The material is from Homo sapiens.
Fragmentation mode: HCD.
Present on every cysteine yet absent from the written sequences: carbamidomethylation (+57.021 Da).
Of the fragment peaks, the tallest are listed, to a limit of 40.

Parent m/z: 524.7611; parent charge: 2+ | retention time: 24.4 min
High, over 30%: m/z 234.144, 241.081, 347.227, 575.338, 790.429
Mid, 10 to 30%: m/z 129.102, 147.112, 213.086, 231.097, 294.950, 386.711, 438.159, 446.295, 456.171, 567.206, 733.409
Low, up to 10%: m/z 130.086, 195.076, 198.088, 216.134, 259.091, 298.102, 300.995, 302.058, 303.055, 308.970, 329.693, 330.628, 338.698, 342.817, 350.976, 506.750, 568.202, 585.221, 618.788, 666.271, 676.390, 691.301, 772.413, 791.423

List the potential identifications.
{"EEGGTEVLSK": 0.99}

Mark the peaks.
147.112: y1 +K, 234.144: y2 +S, 347.227: y3 +L, 446.295: y4 +V, 575.338: y5 +E, 676.390: y6 +T, 338.698: y6^2, 733.409: y7 +G, 790.429: y8 +G, 259.091: b2 +EE, 129.102: y1-18, 130.086: y1-17, 216.134: y2-18, 329.693: y6-18^2, 772.413: y8-18, 386.711: y8-18^2, 241.081: b2-18, 298.102: b3-18, 456.171: b5-18, 585.221: b6-18, 231.097: a2

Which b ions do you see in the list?
b2.